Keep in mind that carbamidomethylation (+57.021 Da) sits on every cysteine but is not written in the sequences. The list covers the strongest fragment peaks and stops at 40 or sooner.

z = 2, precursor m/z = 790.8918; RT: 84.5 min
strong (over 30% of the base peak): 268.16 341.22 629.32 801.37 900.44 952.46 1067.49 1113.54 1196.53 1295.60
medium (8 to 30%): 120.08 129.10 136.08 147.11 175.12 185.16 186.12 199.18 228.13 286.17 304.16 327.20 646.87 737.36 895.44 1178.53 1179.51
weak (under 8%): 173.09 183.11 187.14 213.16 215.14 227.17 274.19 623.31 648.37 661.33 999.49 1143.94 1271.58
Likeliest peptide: ATIVEDGGTNYWVR
Reliability: 0.99
Modifications: none
Formula: C70H105N19O23
Calculated mass: 1579.7631 Da
Precursor mass error: +3.8 ppm
Matched intensity: 61%
Cleavages seen: 9 of 13
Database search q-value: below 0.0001
Stretches of unproven order: A1-T2, G8-T9, N10-W12
Annotated peaks: 136.08 -> Imm-Y; 173.09 -> b2; 175.12 -> y1; 185.16 -> internal-IV-CO; 187.14 -> internal-TI-CO; 213.16 -> internal-IV; 215.14 -> internal-TI; 268.16 -> b3-H2O; 274.19 -> y2; 286.17 -> b3; 629.32 -> b6; 737.36 -> y5; 895.44 -> y7; 952.46 -> y8; 1067.49 -> y9; 1178.53 -> y10-H2O; 1179.51 -> y10-NH3; 1196.53 -> y10; 1295.60 -> y11

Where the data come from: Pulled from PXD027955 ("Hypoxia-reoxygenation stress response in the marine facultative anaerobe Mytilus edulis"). Sample origin: Mytilus edulis. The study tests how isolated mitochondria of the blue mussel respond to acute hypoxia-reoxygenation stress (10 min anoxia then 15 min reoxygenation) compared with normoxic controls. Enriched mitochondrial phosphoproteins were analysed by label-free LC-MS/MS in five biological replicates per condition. Sample details: material: digestive gland mitochondria; extract: phosphoprotein enrichment; treatment: normoxic control. The peptides come from proteins digested with trypsin. The experiment used Q Exactive as its mass spectrometer.